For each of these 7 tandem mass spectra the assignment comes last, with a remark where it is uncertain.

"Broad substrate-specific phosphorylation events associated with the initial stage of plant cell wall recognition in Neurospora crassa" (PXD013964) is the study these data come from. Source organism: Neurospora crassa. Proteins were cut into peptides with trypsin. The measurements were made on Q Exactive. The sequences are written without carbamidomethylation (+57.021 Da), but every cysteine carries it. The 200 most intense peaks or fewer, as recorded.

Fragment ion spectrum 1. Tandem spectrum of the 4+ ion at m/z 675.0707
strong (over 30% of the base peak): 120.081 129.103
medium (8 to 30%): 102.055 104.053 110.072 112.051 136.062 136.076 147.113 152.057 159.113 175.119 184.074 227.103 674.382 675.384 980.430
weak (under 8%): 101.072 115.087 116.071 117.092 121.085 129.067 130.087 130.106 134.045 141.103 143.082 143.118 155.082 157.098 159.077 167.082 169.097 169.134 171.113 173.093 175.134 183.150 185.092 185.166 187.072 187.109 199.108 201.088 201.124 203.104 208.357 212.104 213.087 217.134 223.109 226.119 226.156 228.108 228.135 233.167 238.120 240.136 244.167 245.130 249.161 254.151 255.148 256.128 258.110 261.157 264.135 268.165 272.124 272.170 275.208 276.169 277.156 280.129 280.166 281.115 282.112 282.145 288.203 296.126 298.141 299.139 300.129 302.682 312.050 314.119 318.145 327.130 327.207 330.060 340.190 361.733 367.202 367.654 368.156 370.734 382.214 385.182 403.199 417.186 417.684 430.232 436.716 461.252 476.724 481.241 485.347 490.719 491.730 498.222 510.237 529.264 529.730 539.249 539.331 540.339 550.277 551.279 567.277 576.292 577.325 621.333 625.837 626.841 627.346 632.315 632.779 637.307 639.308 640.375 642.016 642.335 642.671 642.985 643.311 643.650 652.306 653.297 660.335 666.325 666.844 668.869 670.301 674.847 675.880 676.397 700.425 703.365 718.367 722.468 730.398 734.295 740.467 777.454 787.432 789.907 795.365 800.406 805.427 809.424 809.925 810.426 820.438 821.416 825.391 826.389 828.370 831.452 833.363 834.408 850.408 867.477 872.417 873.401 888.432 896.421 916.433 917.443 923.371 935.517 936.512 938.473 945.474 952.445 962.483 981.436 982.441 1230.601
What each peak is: y1 at 147.113, y2 at 275.208, y4 at 485.347, y7 at 740.467, y7++ at 370.734, b6 at 734.295, b6++ at 367.654, b7 at 833.363, b7++ at 417.186, b8 at 980.430, b8++ at 490.719, b9++ at 539.249, y1-H2O at 129.103, y1-NH3 at 130.087, y7-H2O++ at 361.733, y13-H3PO4++ at 668.869, y16-H3PO4++ at 809.424, b6-CH4SO at 670.301, b8-CH4SO at 916.433, a8 at 952.445, internal PAS-H2O at 238.120, internal PAS at 256.128, internal PPS-H2O at 264.135, internal PPS at 282.145, internal PSPES at 498.222, Imm-E at 102.055, Imm-M at 104.053, Imm-F at 120.081, Imm-F isotope at 121.085, y1-H2O isotope at 130.106, b6++ isotope at 368.156, b7++ isotope at 417.684, y16-H3PO4++ isotope at 809.925, y16-H3PO4++ 2nd isotope at 810.426, b8-CH4SO isotope at 917.443, b8 isotope at 981.436, b8 2nd isotope at 982.441
Sequence: MM[Oxidation]SRPDVFPPSPESAET[Phospho]PASPLKK with an M+2 precursor (confidence 0.20); or M[Oxidation]MSRPDVFPPSPESAET[Phospho]PASPLKK with an M+2 precursor (confidence 0.20); or M[Oxidation]MSRPDVFPPS[Phospho]PESAETPASPLKK with an M+2 precursor (confidence 0.20); or M[Oxidation]MSRPDVFPPSPESAETPAS[Phospho]PLKK with an M+2 precursor (confidence 0.10); or anything else (confidence 0.30)
The doubt is over which residue is modified.

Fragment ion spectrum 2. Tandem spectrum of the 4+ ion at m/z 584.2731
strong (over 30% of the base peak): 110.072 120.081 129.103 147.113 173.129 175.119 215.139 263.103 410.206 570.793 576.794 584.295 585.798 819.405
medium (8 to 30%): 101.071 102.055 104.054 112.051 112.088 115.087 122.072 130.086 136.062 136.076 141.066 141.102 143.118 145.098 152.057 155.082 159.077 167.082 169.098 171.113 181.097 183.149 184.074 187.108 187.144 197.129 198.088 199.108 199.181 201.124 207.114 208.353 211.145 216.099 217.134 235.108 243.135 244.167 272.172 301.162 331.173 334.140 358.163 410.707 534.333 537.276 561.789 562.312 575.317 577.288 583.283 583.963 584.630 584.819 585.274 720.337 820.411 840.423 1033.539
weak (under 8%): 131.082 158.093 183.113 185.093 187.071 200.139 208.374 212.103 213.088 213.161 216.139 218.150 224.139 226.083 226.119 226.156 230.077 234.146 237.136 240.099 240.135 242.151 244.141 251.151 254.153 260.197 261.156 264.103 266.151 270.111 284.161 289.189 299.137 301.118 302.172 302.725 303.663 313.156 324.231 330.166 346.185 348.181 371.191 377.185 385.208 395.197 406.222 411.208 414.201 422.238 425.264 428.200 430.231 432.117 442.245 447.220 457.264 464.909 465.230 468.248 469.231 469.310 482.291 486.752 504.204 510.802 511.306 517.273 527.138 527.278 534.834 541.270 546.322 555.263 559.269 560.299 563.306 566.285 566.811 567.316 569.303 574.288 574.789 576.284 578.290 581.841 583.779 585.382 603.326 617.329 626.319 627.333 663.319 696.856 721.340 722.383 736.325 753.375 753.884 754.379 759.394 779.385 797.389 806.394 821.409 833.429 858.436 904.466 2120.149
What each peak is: y1 at 175.119, y3 at 425.264, y6 at 819.405, y6++ at 410.206, y8 at 1033.539, y8++ at 517.273, y9++ at 566.811, y10++ at 617.329, y1-NH3 at 158.093, b2-H3PO4 at 155.082, b4-H3PO4 at 313.156, b5-H3PO4 at 414.201, Imm-Q at 101.071, Imm-H at 110.072, Imm-R-NH3 at 112.088, y6++ isotope at 410.707, y6++ 2nd isotope at 411.208, y9++ isotope at 567.316, y6 isotope at 820.411, y6 2nd isotope at 821.409
Sequence: AT[Phospho]TGTGTGSASQTVTIPCHHIR with an M+1 precursor (confidence 0.25); or ATTGTGTGS[Phospho]ASQTVTIPCHHIR with an M+1 precursor (confidence 0.15); or ATTGTGTGSAS[Phospho]QTVTIPCHHIR with an M+1 precursor (confidence 0.10); or ATTGTGT[Phospho]GSASQTVTIPCHHIR with an M+1 precursor (confidence 0.10); or anything else (confidence 0.40)
The doubt is over which residue is modified.

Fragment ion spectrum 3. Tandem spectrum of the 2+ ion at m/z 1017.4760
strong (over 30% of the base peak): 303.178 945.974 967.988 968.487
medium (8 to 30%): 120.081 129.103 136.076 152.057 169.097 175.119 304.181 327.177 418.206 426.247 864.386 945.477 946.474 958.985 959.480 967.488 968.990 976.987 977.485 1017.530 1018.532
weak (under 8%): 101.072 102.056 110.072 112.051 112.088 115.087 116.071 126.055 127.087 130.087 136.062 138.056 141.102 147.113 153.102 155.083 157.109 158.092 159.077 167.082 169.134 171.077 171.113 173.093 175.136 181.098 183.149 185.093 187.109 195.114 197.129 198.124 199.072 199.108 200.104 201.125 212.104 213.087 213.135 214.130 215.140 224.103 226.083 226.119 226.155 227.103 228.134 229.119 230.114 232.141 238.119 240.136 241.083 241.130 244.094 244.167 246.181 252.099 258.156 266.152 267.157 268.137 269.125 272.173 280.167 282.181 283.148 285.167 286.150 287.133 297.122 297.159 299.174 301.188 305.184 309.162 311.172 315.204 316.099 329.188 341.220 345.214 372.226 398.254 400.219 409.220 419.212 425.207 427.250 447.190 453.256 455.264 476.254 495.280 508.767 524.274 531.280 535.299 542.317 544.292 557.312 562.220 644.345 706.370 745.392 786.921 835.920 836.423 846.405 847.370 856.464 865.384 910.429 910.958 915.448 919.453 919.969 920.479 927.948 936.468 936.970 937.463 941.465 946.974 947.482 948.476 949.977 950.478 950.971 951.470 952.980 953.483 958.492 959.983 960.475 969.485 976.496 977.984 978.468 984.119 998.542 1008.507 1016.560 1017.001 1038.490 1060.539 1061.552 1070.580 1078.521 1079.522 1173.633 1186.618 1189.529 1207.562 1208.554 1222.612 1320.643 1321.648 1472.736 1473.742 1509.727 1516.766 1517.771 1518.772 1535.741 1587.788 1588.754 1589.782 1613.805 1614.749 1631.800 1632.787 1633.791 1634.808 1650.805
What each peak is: y1 at 175.119, y2 at 303.178, y3 at 418.206, y7 at 864.386, y9 at 1078.521, y10 at 1207.562, y11 at 1320.643, b2 at 258.156, b14 at 1614.749, y1-H2O at 157.109, y1-NH3 at 158.092, y2-H2O at 285.167, y2-NH3 at 286.150, y14-H2O at 1589.782, b2-NH3 at 241.130, b3-H3PO4 at 327.177, b4-H3PO4 at 426.247, b10-H3PO4 at 1070.580, b14-H3PO4 at 1516.766, b15-H3PO4 at 1631.800, precursor-H3PO4++ at 967.488, internal LPA at 282.181, internal PAYD at 447.190, Imm-Q at 101.072, Imm-E at 102.056, Imm-R-NH3 at 112.088, Imm-Y at 136.076, y2 isotope at 304.181, y2 2nd isotope at 305.184, y3 isotope at 419.212, b4-H3PO4 isotope at 427.250, y7 isotope at 865.384, precursor-H3PO4++ isotope at 967.988, precursor-H3PO4++ 2nd isotope at 968.487, precursor-H3PO4++ 3rd isotope at 968.990, y9 isotope at 1079.522, y11 isotope at 1321.648, b14-H3PO4 isotope at 1517.771, b14-H3PO4 2nd isotope at 1518.772
Sequence: RTS[Phospho]VSTIETLPAYDDQR with an M+2 precursor (confidence 0.70); or RTSVST[Phospho]IETLPAYDDQR with an M+2 precursor (confidence 0.10); or RTSVS[Phospho]TIETLPAYDDQR with an M+2 precursor (confidence 0.10)
The doubt is over which residue is modified.

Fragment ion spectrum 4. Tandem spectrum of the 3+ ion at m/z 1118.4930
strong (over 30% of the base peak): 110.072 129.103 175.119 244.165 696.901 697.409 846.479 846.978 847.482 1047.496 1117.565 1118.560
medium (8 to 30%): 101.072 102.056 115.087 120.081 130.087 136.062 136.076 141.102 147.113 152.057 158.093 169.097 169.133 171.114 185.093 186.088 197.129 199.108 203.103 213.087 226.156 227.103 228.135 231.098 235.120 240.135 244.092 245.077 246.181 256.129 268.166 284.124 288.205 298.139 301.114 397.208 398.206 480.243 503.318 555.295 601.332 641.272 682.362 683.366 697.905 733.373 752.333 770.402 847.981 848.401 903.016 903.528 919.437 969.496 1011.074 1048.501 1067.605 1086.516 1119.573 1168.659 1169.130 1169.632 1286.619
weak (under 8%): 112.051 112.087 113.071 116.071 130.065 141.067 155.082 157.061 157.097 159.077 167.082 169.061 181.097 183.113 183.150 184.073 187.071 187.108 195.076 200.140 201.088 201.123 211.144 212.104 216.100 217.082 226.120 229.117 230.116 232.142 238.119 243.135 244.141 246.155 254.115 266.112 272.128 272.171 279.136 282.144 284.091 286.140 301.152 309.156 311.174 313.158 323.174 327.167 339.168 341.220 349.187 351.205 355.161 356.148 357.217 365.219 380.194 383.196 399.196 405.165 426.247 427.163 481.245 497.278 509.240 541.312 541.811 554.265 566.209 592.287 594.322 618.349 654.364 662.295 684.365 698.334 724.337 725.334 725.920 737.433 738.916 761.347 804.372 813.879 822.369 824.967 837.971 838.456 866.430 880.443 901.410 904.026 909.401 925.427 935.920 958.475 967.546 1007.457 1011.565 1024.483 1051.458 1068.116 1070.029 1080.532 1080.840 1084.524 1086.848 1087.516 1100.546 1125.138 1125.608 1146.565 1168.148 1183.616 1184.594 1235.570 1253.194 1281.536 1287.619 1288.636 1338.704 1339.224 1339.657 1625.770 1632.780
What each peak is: y1 at 147.113, y2 at 246.181, y4 at 503.318, y5 at 618.349, y6 at 733.373, y7 at 848.401, y8 at 919.437, y10 at 1047.496, y11 at 1146.565, b2 at 231.098, b8 at 822.369, b9 at 909.401, b13 at 1281.536, b13++ at 641.272, y1-H2O at 129.103, y1-NH3 at 130.087, y3-H2O at 357.217, y13-H3PO4 at 1286.619, b2-H2O at 213.087, b8-H2O at 804.372, a2 at 203.103, Imm-E at 102.056, Imm-H at 110.072, y10 isotope at 1048.501, y13-H3PO4 isotope at 1287.619
Sequence: TEPHSGNVSEAGDLASTTDVAS[Phospho]VGAADDDKEVK with an M+1 precursor (confidence 0.55); or TEPHS[Phospho]GNVSEAGDLASTTDVASVGAADDDKEVK with an M+1 precursor (confidence 0.10); or TEPHSGNVSEAGDLAS[Phospho]TTDVASVGAADDDKEVK with an M+1 precursor (confidence 0.05); or anything else (confidence 0.30)
The doubt is over which residue is modified.

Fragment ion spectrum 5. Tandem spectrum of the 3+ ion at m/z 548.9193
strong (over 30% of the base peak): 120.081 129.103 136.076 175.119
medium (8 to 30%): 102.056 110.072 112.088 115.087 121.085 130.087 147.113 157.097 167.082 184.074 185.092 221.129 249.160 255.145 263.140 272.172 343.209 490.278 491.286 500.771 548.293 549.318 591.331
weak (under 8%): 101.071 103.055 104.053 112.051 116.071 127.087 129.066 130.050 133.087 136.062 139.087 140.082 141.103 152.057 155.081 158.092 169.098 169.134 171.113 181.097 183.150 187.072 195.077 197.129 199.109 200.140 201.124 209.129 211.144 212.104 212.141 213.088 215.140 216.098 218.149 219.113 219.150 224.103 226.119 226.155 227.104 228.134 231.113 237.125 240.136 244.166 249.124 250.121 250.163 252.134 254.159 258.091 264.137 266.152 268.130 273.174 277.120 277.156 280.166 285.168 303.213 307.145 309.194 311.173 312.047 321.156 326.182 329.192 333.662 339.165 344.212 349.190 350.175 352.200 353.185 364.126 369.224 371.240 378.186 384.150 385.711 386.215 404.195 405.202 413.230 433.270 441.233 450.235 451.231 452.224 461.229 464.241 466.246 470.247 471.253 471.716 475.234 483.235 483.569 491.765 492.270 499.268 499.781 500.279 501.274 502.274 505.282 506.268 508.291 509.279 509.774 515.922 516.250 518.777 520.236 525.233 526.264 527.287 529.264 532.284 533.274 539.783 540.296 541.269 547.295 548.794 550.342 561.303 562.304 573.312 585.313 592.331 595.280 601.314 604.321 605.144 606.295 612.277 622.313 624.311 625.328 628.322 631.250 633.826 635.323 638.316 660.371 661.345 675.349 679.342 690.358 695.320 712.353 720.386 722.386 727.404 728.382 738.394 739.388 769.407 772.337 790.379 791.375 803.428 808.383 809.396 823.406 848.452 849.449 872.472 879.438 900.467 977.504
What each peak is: y1 at 175.119, y2 at 272.172, y3 at 343.209, y4 at 490.278, y5 at 591.331, y6 at 738.394, b2 at 185.092, y1-NH3 at 158.092, y2-H2O at 254.159, y2-NH3 at 255.145, y3-NH3 at 326.182, y5-H2O at 573.312, y6-H2O at 720.386, b2-H2O at 167.082, b3-H2O at 266.152, b4-H3PO4 at 353.185, b5-H3PO4 at 450.235, b6-H2O at 631.250, b8-H3PO4 at 679.342, b9-H3PO4 at 808.383, a2 at 157.097, internal PVS[Phospho] at 364.126, internal EFTF at 525.233, Imm-E at 102.056, Imm-R-NH3 at 112.088, Imm-F at 120.081, Imm-F isotope at 121.085, y2 isotope at 273.174, y3 isotope at 344.212, y4 isotope at 491.286, y5 isotope at 592.331
Sequence: SPVS[Phospho]PTAGEFTFAPR with an M+1 precursor (confidence 0.70); or S[Phospho]PVSPTAGEFTFAPR with an M+1 precursor (confidence 0.15); or SPVSPT[Phospho]AGEFTFAPR with an M+1 precursor (confidence 0.15)
The doubt is over which residue is modified.

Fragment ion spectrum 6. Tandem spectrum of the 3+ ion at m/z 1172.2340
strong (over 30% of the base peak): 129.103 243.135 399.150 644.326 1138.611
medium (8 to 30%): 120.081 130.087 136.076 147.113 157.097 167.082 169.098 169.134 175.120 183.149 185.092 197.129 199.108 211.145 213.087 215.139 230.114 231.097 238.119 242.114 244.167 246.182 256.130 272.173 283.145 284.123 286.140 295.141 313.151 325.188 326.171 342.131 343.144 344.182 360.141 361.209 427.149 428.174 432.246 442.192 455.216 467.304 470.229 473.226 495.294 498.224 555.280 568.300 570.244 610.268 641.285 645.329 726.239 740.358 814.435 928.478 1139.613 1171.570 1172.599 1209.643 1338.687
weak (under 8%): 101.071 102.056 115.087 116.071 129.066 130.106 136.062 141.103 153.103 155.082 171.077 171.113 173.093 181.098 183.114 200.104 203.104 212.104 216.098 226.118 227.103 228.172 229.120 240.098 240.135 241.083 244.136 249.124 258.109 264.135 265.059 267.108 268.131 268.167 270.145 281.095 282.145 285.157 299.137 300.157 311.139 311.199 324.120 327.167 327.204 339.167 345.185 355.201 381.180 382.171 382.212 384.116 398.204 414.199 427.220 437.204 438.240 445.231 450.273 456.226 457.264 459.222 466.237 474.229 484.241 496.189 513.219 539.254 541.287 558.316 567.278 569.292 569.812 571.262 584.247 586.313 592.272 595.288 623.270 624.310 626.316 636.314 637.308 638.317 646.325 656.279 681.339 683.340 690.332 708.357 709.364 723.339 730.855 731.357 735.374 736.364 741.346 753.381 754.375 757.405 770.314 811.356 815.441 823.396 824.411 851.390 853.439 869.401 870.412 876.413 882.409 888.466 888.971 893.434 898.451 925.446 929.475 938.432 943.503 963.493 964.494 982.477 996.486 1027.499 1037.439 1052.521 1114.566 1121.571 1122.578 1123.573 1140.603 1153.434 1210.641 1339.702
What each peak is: y1 at 147.113, y2 at 246.182, y3 at 361.209, y4 at 432.246, y6 at 644.326, y7 at 757.405, y8 at 814.435, y9 at 928.478, y11 at 1138.611, y11++ at 569.812, y12 at 1209.643, y13 at 1338.687, b2 at 243.135, b3 at 344.182, b4 at 473.226, b5 at 586.313, b8 at 898.451, b9 at 1027.499, y1-H2O at 129.103, y1-NH3 at 130.087, y2-H2O at 228.172, y6-H2O at 626.316, y9-NH3++ at 456.226, y18-H3PO4++ at 888.466, b3-H2O at 326.171, b4-H2O at 455.216, b5-H2O at 568.300, a2 at 215.139, a4 at 445.231, a5 at 558.316, internal PTG-H2O at 238.119, internal PTG at 256.130, internal GVE-H2O at 268.131, internal GLP at 268.167, internal AVE-H2O at 282.145, internal PDA at 284.123, internal LNG at 285.157, internal GVE at 286.140, internal PSQ-H2O at 295.141, internal AVE at 300.157, internal PSQ at 313.151, internal PLN at 325.188, internal ETE-H2O at 342.131, internal PTGV at 355.201, internal ETE at 360.141, internal PLNG at 382.212, internal PDAD at 399.150, internal ELPS at 427.220, internal PSQE at 442.192, internal PTGVE at 484.241, internal PLNGL at 495.294, internal PDADV at 498.224, internal PTGVEA at 555.280, Imm-Q at 101.071, Imm-E at 102.056, y1-H2O isotope at 130.106, b2 isotope at 244.136, b3 isotope at 345.185, b4 isotope at 474.229, y6 isotope at 645.329, y8 isotope at 815.441, y18-H3PO4++ isotope at 888.971, y9 isotope at 929.475, y11 isotope at 1139.613, y12 isotope at 1210.641, y13 isotope at 1339.702
Sequence: IETELPSQEQAVESVT[Phospho]PTGVEAPLNGLPDADVK with an M+1 precursor (confidence 0.70); or IETELPSQEQAVESVTPT[Phospho]GVEAPLNGLPDADVK with an M+1 precursor (confidence 0.15); or anything else (confidence 0.15)
The doubt is over which residue is modified.

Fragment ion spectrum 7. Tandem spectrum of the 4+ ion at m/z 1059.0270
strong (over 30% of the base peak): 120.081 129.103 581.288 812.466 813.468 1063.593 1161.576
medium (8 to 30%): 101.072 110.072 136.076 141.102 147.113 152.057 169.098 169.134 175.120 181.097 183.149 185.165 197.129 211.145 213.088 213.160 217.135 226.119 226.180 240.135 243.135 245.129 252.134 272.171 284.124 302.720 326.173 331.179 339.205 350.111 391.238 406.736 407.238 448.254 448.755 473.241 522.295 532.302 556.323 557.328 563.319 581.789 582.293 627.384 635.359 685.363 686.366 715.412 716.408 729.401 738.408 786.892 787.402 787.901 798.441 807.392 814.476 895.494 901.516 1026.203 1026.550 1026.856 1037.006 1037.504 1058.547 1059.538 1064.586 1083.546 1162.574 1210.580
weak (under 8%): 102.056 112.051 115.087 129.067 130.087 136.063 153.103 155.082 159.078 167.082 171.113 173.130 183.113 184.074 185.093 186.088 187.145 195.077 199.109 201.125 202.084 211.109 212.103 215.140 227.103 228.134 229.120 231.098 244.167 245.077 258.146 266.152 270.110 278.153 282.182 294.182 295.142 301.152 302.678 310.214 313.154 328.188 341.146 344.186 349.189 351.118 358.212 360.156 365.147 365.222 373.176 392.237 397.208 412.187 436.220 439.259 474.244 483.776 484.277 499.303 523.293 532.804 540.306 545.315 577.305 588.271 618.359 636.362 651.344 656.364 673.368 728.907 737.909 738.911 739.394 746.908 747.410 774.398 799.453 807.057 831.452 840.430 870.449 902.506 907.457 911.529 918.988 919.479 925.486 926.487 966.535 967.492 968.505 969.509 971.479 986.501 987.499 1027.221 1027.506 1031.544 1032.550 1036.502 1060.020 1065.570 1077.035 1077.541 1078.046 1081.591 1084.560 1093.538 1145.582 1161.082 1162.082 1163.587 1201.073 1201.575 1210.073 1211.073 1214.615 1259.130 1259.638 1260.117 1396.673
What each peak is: y1 at 175.120, y6 at 618.359, y7 at 715.412, y7++ at 358.212, y8 at 812.466, y8++ at 406.736, y11 at 1161.576, y11++ at 581.288, b2 at 258.146, b9 at 1083.546, b12 at 1396.673, b22++ at 1210.073, b22+++ at 807.057, y9-H3PO4 at 895.494, y9-H3PO4++ at 448.254, y10-H3PO4 at 966.535, y10-H3PO4++ at 483.776, y11-H3PO4 at 1063.593, y11-H3PO4++ at 532.302, b2-H2O at 240.135, b3-H2O at 339.205, b20-H3PO4++ at 1077.035, b22-H3PO4++ at 1161.082, b22-H2O++ at 1201.073, a1 at 102.056, internal PAP at 266.152, internal PAI at 282.182, internal PVI at 310.214, internal VDL at 328.188, internal APT[Phospho] at 350.111, internal PAPV at 365.222, internal PVIE at 439.259, internal PVIET at 540.306, Imm-H at 110.072, Imm-F at 120.081, internal APT[Phospho] isotope at 351.118, y8++ isotope at 407.238, y9-H3PO4++ isotope at 448.755, y10-H3PO4++ isotope at 484.277, y11-H3PO4++ isotope at 532.804, y11++ isotope at 581.789, y11++ 2nd isotope at 582.293, b22+++ isotope at 807.392, y8 isotope at 813.468, y8 2nd isotope at 814.476, b20-H3PO4++ isotope at 1077.541, b20-H3PO4++ 2nd isotope at 1078.046, y11 isotope at 1162.574, y11 2nd isotope at 1163.587, b22-H2O++ isotope at 1201.575, b22++ isotope at 1210.580, b22++ 2nd isotope at 1211.073
Sequence: EKVDLFVHDPSEPAISHAPT[Phospho]PAPVIETIPAT[Phospho]PPASSVVR with an M+1 precursor (confidence 0.40); or EKVDLFVHDPS[Phospho]EPAISHAPTPAPVIETIPAT[Phospho]PPASSVVR with an M+1 precursor (confidence 0.30); or EKVDLFVHDPSEPAIS[Phospho]HAPTPAPVIETIPAT[Phospho]PPASSVVR with an M+1 precursor (confidence 0.20)
The doubt is over which residue is modified.